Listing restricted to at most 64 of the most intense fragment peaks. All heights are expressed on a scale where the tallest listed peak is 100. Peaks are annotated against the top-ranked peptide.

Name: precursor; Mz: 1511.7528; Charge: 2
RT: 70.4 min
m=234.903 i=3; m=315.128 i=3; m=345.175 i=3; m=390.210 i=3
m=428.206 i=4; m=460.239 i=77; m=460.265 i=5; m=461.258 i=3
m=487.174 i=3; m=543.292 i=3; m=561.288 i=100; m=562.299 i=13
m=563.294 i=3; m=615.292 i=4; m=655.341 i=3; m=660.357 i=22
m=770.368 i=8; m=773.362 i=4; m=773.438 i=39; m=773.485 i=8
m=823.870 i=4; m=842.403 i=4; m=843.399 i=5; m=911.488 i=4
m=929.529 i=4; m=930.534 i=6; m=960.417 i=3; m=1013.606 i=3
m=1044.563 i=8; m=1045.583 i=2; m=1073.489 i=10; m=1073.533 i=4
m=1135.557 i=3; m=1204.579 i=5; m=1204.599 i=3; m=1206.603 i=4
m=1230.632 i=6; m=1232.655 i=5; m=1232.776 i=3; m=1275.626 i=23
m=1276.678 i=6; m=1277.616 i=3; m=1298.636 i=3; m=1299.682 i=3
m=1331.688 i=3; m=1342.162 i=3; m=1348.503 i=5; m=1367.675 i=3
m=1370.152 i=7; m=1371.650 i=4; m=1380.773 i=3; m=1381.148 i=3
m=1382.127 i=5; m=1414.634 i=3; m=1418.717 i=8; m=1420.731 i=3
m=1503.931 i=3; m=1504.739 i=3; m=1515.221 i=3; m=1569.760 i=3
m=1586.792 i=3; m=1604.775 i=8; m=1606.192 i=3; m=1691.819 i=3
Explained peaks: y4 460.239, y5 561.288, y6 660.357, y7 773.438, y9 929.529, y10 1044.563, y11 1230.632, y12 1331.688, y13 1418.717, y24^2 1277.616, y26^2 1370.152, b6 655.341, b7 770.368, b11 1204.579, b12 1275.626, b15 1604.775, b16 1691.819, y3-18 345.175, b10-18 1073.489, b15-18 1586.792, internal GQE 315.128
Best candidate: (+57.02)-ILGQEGDASYLASEISTWDGVIVTPSEK
Reliability: 70%
Precursor neutral mass: 3021.491 Da

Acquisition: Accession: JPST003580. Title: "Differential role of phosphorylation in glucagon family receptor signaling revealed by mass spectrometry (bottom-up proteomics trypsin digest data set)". The biological source of the sample is Homo sapiens. Recorded for this sample: strain: FreeStyle 293-F; material: cells; treatment: biotinylated GCGR antagonist; dose: 1 µM; time: 10 min. enzyme=trypsin.